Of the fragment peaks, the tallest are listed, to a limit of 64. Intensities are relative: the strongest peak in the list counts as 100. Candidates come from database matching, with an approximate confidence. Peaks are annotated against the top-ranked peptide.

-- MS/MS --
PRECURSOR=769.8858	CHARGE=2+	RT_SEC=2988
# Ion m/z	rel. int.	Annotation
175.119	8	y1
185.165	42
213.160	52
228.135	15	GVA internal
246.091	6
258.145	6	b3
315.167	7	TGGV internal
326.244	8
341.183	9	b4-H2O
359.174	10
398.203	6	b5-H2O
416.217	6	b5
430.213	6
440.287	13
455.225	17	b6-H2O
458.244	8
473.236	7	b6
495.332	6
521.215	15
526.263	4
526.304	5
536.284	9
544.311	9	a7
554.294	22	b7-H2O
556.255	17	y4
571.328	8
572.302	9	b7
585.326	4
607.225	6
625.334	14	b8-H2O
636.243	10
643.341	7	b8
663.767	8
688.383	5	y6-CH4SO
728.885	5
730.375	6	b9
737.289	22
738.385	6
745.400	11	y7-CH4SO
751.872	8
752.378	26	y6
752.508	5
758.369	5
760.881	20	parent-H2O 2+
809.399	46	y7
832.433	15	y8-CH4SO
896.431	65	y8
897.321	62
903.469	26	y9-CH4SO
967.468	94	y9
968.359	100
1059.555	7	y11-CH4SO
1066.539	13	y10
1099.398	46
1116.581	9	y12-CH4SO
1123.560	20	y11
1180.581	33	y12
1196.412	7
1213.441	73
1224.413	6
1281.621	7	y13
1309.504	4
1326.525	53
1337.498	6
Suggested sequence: VGTTGGVASGPVSFM[Oxidation]R
Probability: 0.99
Could also be: nothing close
Chemical formula: C65H107N19O22S
Backbone bonds with an ion: 10 of 15
Neutral mass: 1537.757 Da
Probable co-eluting peptide: IVINMAC[Carbamidomethyl]TDC[Carbamidomethyl]GER, charge 2, m/z 769.84; its peaks: 213.16 -> b2; 326.24 -> b3; 440.29 -> b4; 521.22 -> y4; 571.33 -> b5; 636.24 -> y5; 737.29 -> y6; 897.32 -> y7; 968.36 -> y8; 1099.40 -> y9; 1213.44 -> y10; 1326.53 -> y11

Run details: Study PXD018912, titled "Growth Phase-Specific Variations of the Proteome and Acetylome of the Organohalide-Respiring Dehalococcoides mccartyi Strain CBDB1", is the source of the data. The biological source of the sample is Dehalococcoides mccartyi CBDB1. Experimental condition: strain: CBDB1; material: cells; medium: carbonate-buffered synthetic medium with acetate, hydrogen and 1,2,3-trichlorobenzene. Digestion enzyme: trypsin.